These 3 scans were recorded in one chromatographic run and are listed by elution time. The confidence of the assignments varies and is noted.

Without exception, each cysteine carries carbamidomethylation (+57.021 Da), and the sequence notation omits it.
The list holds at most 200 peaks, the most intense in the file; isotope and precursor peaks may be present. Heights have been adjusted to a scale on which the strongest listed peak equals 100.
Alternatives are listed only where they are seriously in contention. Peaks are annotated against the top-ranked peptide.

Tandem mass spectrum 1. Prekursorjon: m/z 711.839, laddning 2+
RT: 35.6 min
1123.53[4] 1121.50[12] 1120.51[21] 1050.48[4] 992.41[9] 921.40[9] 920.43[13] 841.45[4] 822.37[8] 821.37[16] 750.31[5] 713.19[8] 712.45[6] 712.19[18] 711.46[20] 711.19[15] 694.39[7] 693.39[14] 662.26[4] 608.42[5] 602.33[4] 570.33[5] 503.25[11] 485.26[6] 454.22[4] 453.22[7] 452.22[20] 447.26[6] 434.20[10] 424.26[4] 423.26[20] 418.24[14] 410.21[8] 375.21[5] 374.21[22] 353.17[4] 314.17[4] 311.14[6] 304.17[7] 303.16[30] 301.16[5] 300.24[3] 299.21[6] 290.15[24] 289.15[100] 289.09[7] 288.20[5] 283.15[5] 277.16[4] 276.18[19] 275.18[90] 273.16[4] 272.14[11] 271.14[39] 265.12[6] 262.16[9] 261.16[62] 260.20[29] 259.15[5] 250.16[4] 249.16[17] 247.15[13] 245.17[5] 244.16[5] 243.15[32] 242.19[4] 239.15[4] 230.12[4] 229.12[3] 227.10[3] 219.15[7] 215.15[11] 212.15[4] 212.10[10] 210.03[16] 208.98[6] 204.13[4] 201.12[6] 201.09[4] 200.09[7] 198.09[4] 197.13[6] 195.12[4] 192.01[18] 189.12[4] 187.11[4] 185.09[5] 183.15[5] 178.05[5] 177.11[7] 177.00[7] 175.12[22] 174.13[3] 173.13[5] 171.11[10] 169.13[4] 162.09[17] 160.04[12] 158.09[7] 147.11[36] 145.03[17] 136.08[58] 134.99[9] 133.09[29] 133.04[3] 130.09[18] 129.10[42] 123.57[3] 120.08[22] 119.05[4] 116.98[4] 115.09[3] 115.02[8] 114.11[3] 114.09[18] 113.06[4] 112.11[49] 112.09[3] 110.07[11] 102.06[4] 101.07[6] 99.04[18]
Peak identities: [(147.11, "y1 +K"), (418.24, "y3 +DR"), (750.31, "y6 +CGD"), (821.37, "y7 +A"), (920.43, "y8 +V"), (1120.51, "y10 +AE"), (374.21, "b3 +[+26.0157]-YLA"), (503.25, "b4 +E"), (602.33, "b5 +V"), (129.10, "y1-H2O"), (130.09, "y1-NH3"), (162.09, "a1"), (275.18, "a2"), (314.17, "int LAE"), (102.06, "imm. E"), (112.09, "imm. R-NH3"), (133.04, "imm. C(cam)"), (136.08, "imm. Y"), (276.18, "a2 iso1"), (375.21, "b3 iso1"), (822.37, "y7 iso1"), (1121.50, "y10 iso1")]
Match: [+26.0157]-YLAEVACGDDRK 60% / other 40%

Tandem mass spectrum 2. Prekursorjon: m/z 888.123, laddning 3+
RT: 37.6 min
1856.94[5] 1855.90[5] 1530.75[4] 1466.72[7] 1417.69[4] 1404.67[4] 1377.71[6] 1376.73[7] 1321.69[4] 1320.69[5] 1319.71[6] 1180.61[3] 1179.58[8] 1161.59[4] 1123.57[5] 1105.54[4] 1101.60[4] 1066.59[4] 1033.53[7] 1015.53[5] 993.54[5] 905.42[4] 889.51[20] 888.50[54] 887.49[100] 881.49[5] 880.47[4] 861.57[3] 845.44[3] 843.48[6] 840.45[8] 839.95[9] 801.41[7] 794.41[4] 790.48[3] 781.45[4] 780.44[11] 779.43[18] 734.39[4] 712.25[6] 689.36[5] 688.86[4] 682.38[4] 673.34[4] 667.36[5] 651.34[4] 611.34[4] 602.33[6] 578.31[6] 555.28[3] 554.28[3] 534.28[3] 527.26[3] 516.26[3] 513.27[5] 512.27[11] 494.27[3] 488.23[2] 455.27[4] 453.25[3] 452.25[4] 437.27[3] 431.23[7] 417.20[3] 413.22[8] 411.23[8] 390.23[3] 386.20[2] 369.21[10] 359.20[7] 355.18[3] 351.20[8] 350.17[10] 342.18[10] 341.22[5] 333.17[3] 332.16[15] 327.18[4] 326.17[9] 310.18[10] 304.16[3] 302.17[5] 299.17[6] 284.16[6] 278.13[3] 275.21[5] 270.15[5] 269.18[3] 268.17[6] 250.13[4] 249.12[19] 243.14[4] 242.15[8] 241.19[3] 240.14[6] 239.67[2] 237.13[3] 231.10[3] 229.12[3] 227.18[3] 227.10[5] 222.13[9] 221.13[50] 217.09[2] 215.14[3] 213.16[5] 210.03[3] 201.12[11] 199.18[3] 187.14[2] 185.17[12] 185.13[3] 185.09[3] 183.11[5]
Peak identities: [(310.18, "y2 +YK"), (411.23, "y3 +T"), (512.27, "y4 +T"), (611.34, "y5 +V"), (682.38, "y6 +A"), (779.43, "y7 +P"), (390.23, "y7(2+)"), (880.47, "y8 +T"), (1417.69, "y13"), (1530.75, "y14 +I"), (1855.90, "y17 +PEV"), (249.12, "b2 +TF"), (350.17, "b3 +T"), (1033.53, "b9"), (332.16, "b3-H2O"), (431.23, "b4-H2O"), (1015.53, "b9-H2O"), (221.13, "a2"), (268.17, "int PAV"), (270.15, "int TPA"), (284.16, "int TVT-H2O"), (302.17, "int TVT"), (326.17, "int PEV"), (369.21, "int TPAV"), (222.13, "a2 iso1"), (250.13, "b2 iso1"), (327.18, "int PEV iso1"), (513.27, "y4 iso1")]
Match: TFTVTEKPEVIDASELTPAVTTYK, carrying a sodium ion in place of a proton (+21.982 Da) at an undetermined site 90%
Species: Streptococcus sp.

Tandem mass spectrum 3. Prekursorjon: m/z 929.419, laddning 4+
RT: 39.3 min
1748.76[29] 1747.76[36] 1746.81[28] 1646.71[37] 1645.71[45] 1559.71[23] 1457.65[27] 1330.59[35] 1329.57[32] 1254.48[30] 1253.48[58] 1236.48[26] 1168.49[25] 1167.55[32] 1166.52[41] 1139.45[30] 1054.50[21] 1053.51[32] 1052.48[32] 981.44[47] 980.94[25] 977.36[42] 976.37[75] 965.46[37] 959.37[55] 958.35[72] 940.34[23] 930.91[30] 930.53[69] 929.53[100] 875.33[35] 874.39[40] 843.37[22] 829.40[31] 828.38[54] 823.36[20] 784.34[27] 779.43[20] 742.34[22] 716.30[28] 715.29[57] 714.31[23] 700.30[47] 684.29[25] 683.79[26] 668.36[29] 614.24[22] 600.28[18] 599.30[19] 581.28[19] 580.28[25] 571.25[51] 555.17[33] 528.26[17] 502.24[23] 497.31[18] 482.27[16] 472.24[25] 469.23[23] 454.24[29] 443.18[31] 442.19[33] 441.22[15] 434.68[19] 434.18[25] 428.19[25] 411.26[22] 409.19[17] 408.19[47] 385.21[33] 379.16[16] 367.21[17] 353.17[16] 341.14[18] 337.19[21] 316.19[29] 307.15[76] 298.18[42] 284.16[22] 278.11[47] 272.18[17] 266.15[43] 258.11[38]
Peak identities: [(307.15, "y2 +CK"), (408.19, "y3 +T"), (571.25, "y4 +Y"), (700.30, "y5 +E"), (828.38, "y6 +K"), (965.46, "y7 +H"), (1052.48, "y8 +S"), (1166.52, "y9 +N"), (1329.57, "y10 +Y"), (1457.65, "y11 +Q"), (1645.71, "y13 +ST"), (823.36, "y13(2+)"), (1746.81, "y14 +T"), (980.94, "y16(2+) +TL"), (442.19, "b4"), (715.29, "b7 +SAD"), (875.33, "b8 +C"), (976.37, "b9 +T"), (1139.45, "b10 +Y"), (1253.48, "b11 +N"), (958.35, "b9-H2O"), (278.11, "int YN"), (298.18, "int TLT-H2O"), (316.19, "int TLT"), (379.16, "int TYN"), (614.24, "int PQN[+0.9840]SAD"), (409.19, "y3 iso1"), (977.36, "b9 iso1"), (981.44, "y16(2+) iso1"), (1254.48, "b11 iso1"), (1646.71, "y13 iso1")]
Match: TPQN[+0.9840]SADCTYNLSSTLTLTSTQYNSHKEYTCK 60% / TPQ[+0.9840]NSADCTYNLSSTLTLTSTQYNSHKEYTCK 20% / other 20%
Too few site-determining ions to place the modification firmly.

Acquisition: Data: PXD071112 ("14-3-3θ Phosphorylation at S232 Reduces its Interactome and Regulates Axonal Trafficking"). Organism(s): Mus musculus. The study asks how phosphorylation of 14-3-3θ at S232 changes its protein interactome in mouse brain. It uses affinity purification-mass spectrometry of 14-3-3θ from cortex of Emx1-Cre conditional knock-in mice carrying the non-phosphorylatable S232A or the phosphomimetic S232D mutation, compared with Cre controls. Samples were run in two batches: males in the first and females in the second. Experimental condition: material: cerebral cortex; genotype: Cre control; sex: female; time: 3 months of age; extract: anti-14-3-3θ immunoprecipitation. The sample was digested using trypsin. Peptides were fragmented with HCD and the spectra were recorded on LTQ Orbitrap Velos.